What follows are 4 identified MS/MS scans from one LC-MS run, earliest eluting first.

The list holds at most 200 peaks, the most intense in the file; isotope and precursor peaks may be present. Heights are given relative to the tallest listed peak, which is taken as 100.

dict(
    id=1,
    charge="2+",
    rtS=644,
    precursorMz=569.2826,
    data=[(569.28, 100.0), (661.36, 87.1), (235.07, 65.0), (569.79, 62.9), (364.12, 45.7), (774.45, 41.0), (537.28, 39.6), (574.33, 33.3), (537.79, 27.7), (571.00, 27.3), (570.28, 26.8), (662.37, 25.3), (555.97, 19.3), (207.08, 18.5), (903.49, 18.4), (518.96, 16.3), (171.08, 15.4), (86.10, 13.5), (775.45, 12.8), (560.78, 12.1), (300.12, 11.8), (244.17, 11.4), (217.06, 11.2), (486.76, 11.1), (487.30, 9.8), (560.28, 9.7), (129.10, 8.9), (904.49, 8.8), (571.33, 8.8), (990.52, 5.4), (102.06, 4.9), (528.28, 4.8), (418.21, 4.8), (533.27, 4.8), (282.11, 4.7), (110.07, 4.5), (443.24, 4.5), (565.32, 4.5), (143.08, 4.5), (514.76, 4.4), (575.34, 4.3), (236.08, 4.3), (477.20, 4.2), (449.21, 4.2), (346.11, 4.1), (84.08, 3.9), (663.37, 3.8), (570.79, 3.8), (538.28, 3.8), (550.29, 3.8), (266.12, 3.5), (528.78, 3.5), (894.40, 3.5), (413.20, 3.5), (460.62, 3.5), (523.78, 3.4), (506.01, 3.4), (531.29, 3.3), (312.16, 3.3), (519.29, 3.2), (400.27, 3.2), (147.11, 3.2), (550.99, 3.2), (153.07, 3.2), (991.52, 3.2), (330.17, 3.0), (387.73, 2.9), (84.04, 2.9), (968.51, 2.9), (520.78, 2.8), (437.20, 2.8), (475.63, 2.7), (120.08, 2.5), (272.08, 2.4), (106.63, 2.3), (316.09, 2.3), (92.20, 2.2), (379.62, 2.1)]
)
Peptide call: M(ox)SELSSSRPK
Estimated confidence: 99%
Labelled peaks: p^2 at 569.28, y6 at 661.36, b2 at 235.07, p^2 iso1 at 569.79, b3 at 364.12, y7 at 774.45, p-CH4SO^2 at 537.28, y5 at 574.33, p-CH4SO^2 iso1 at 537.79, p^2 iso2 at 570.28, y6 iso1 at 662.37, a2 at 207.08, y8 at 903.49, b2-CH4SO at 171.08, imm(L/I) at 86.10, y7 iso1 at 775.45, p-H2O^2 iso1 at 560.78, b3-CH4SO at 300.12, y2 at 244.17, b2-H2O at 217.06, y9-H2O^2 at 486.76, y4 at 487.30, p-H2O^2 at 560.28, y1-H2O at 129.10, y8 iso1 at 904.49, y9 at 990.52, imm(E) at 102.06, internal SSSR at 418.21, y8-H2O^2 at 443.24, y5 iso1 at 575.34, b2 iso1 at 236.08, b4 at 477.20, b3-H2O at 346.11, imm(K-NH3) at 84.08, y6 iso2 at 663.37, p^2 iso3 at 570.79, b8 at 894.40, b4-CH4SO at 413.20, internal SEL-H2O at 312.16, y3 at 400.27, y1 at 147.11, y9 iso1 at 991.52, internal SEL at 330.17, y7^2 at 387.73, imm(E-H2O) at 84.04

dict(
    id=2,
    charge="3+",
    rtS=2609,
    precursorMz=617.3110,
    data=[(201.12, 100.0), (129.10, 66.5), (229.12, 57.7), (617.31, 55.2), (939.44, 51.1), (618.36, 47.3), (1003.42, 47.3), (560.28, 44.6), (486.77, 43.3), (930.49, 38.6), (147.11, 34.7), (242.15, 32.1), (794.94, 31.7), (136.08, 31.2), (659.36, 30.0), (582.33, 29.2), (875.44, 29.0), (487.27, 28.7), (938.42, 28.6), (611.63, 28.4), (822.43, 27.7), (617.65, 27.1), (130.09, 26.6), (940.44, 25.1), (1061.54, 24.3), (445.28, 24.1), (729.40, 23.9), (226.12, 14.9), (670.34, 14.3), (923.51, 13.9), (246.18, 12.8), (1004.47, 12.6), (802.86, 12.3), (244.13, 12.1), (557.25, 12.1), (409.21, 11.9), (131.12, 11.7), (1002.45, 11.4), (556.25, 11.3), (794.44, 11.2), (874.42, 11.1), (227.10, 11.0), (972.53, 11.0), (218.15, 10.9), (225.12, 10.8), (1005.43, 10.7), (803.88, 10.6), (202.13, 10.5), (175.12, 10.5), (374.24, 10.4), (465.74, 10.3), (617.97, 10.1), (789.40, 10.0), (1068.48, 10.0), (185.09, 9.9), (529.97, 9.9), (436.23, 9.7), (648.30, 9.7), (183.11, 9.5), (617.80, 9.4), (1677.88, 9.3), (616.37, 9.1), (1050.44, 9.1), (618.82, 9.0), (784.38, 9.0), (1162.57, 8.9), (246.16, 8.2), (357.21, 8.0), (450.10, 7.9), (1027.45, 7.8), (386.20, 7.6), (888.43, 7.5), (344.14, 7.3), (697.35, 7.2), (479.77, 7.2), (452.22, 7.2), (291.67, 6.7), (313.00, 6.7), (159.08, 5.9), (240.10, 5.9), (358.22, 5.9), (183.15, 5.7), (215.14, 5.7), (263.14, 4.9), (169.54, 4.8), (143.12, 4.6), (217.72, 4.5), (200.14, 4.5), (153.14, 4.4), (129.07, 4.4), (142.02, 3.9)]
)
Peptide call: KDIETTTMSNFHAQVK
Estimated confidence: 99%
Labelled peaks: y1-H2O at 129.10, p^3 at 617.31, y8 at 930.49, y1 at 147.11, y5 at 582.33, p-NH3^3 at 611.63, p^3 iso1 at 617.65, y1-NH3 at 130.09, y4 at 445.28, y6 at 729.40, b2-H2O at 226.12, b6-H2O at 670.34, y2 at 246.18, b14^2 at 802.86, b2 at 244.13, b2-NH3 at 227.10, y3 at 374.24, y8^2 at 465.74, b7 at 789.40, internal HAQV at 436.23, y10 at 1162.57, b3 at 357.21, b7-H2O^2 at 386.20, b8-NH3^2 at 452.22, y5^2 at 291.67

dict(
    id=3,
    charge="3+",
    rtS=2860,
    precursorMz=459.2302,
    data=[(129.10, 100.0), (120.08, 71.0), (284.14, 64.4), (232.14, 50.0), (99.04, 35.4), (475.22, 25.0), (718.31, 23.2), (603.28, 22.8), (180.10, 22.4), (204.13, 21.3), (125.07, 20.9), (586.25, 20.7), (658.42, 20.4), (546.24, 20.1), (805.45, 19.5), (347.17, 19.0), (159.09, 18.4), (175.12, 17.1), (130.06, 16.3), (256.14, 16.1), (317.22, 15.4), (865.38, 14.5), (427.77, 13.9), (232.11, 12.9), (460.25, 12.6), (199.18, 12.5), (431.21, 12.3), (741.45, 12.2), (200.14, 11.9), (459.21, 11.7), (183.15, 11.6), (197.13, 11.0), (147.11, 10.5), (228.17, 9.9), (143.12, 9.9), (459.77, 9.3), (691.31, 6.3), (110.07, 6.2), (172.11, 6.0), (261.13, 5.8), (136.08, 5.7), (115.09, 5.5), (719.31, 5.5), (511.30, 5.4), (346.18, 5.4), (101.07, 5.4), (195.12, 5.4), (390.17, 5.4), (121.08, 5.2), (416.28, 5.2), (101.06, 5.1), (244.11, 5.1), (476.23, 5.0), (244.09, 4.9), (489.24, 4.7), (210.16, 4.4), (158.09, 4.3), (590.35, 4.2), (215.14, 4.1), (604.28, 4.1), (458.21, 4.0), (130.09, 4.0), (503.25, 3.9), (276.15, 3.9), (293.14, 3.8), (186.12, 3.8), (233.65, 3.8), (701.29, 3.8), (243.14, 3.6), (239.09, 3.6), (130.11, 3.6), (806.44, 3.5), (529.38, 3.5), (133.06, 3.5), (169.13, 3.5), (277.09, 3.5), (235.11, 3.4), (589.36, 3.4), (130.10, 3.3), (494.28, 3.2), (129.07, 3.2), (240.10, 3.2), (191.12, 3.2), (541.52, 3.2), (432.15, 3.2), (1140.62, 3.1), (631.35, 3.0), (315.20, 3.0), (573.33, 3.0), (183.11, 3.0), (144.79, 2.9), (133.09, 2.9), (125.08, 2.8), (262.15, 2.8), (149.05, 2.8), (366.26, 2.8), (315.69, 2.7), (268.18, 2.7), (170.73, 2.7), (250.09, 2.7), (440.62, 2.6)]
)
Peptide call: KVPWFDQQN(deam)GR
Estimated confidence: 95%
Labelled peaks: imm(F) at 120.08, y2 at 232.14, y4 at 475.22, y6 at 718.31, y5 at 603.28, y5-NH3 at 586.25, internal PWFD at 546.24, y3 at 347.17, imm(W) at 159.09, y1 at 175.12, y7 at 865.38, internal PWF at 431.21, b2 at 228.17, y6 iso1 at 719.31, b4 at 511.30, imm(Q) at 101.07, imm(F) iso1 at 121.08, y4 iso1 at 476.23, b2-H2O at 210.16, y1-NH3 at 158.09, y5 iso1 at 604.28, y6-NH3 at 701.29, b4-NH3 at 494.28

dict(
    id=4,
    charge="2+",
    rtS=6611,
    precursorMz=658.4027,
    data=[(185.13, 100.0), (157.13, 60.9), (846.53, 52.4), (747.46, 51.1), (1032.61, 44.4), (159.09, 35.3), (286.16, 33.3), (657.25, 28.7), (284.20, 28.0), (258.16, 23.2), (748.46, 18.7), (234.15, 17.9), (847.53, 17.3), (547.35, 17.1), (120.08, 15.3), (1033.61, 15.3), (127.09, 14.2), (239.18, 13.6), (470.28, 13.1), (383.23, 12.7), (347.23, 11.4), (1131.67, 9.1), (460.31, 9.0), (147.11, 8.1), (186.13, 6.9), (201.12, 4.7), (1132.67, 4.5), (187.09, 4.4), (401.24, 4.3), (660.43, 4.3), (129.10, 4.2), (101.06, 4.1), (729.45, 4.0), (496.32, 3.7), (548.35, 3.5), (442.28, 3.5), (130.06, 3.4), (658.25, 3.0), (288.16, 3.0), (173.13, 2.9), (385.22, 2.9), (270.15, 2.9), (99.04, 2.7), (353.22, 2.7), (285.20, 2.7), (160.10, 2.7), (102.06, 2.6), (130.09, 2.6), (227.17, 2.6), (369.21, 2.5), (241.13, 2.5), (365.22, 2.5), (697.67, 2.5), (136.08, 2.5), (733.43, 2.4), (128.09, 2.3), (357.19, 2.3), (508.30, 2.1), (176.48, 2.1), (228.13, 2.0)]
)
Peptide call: ALVWVSLSLLSK
Estimated confidence: 99%
Labelled peaks: b2 at 185.13, a2 at 157.13, y8 at 846.53, y7 at 747.46, y9 at 1032.61, imm(W) at 159.09, internal VW at 286.16, b3 at 284.20, internal VW-CO at 258.16, y7 iso1 at 748.46, y2 at 234.15, y8 iso1 at 847.53, y5 at 547.35, y9 iso1 at 1033.61, b4 at 470.28, y3 at 347.23, y10 at 1131.67, y4 at 460.31, y1 at 147.11, b2 iso1 at 186.13, internal SL at 201.12, y10 iso1 at 1132.67, internal SLSL at 401.24, y6 at 660.43, y1-H2O at 129.10, y7-H2O at 729.45, y5 iso1 at 548.35, a4 at 442.28, internal SLS at 288.16, internal SL-CO at 173.13, internal SLS-H2O at 270.15, b3 iso1 at 285.20, imm(W) iso1 at 160.10, y1-NH3 at 130.09, internal LL at 227.17, y9-NH3^2 at 508.30

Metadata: Taxonomy: Homo sapiens. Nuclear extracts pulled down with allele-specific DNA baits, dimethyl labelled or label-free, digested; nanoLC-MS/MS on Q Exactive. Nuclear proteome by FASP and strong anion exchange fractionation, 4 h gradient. Digestion was done with trypsin. MS2 fragmentation method: HCD.